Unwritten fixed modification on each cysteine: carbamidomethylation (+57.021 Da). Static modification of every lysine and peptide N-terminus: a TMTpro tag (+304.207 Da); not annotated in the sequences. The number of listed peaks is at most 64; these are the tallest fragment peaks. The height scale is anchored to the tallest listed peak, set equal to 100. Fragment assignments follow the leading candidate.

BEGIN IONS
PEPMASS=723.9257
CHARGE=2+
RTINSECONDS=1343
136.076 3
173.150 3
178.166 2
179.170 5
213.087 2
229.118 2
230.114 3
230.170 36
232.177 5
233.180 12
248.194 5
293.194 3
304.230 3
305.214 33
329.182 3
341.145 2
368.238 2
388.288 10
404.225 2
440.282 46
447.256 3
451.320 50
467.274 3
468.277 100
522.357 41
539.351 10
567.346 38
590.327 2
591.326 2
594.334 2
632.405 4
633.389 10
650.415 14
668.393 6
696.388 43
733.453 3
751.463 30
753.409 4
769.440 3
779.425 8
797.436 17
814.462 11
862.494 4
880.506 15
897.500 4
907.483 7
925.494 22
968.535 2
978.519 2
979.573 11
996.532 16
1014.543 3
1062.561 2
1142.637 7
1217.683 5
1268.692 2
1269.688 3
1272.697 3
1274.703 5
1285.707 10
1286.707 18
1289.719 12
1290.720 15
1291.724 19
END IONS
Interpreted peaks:
- 451.320: y1 +K
- 522.357: y2 +A
- 650.415: y3 +Q
- 751.463: y4 +T
- 880.506: y5 +E
- 979.573: y6 +V
- 468.277: b1 +Y
- 567.346: b2 +V
- 696.388: b3 +E
- 797.436: b4 +T
- 925.494: b5 +Q
- 996.532: b6 +A
- 632.405: y3-H2O
- 633.389: y3-NH3
- 733.453: y4-H2O
- 862.494: y5-H2O
- 779.425: b4-H2O
- 907.483: b5-H2O
- 978.519: b6-H2O
- 440.282: a1
- 539.351: a2
- 668.393: a3
- 769.440: a4
- 897.500: a5
- 968.535: a6
- 229.118: internal VE
- 230.114: internal TQ
- 136.076: immonium Y
- 305.214: tag ion
Putative peptide: YVETQAK, 99%
Modifications: only the fixed ones | Chemical formula: C53[13C]14H109N11[15N]4O19 | Calculated monoisotopic mass: 1445.8375 Da | Precursor error: -0.5 ppm | Share of listed intensity explained: 71% | Backbone bonds with an ion: 6 of 6 | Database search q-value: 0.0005 | From protein: Eukaryotic translation initiation factor 3 subunit K (Eif3k, A0A8I6AIB7) | Position in protein: 32-38 | Neutral mass: 1445.837 Da | Order not fixed by the main ion series: none

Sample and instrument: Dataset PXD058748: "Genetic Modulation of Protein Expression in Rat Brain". Organism: Rattus norvegicus. Sample details: material: whole brain. Digestion protease: trypsin. Instrument: Orbitrap Fusion (fragmentation by HCD).